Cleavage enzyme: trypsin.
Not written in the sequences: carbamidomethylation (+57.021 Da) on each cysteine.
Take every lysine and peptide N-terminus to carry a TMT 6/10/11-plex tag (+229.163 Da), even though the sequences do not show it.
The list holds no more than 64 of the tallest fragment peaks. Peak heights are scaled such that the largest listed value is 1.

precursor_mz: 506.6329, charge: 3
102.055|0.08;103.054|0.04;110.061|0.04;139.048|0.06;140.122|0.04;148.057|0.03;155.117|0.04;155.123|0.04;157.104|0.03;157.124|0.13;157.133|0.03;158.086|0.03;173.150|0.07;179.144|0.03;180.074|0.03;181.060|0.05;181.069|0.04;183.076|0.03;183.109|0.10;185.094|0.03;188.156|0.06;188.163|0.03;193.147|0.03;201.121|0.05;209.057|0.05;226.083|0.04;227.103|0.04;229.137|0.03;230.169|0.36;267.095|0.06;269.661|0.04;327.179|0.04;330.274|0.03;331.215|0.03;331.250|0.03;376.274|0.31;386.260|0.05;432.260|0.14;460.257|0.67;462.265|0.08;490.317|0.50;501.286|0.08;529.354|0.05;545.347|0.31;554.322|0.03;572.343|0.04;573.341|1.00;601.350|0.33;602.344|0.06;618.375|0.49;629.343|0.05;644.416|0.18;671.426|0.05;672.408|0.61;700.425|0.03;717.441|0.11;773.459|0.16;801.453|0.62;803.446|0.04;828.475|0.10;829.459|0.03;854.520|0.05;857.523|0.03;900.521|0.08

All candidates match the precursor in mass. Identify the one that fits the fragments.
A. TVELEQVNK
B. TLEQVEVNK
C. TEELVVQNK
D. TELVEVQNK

D fits best.

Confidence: 99%
Labelled peaks:
E immonium	102.055
intact tag	230.169
b1	331.215
y1	376.274
a2	432.260
b2	460.257
y2	490.317
a3	545.347
b3	573.341
y3-NH3	601.350
y3	618.375
a4	644.416
b4	672.408
y4	717.441
a5	773.459
b5	801.453
y5-H2O	828.475
y5-NH3	829.459
b6	900.521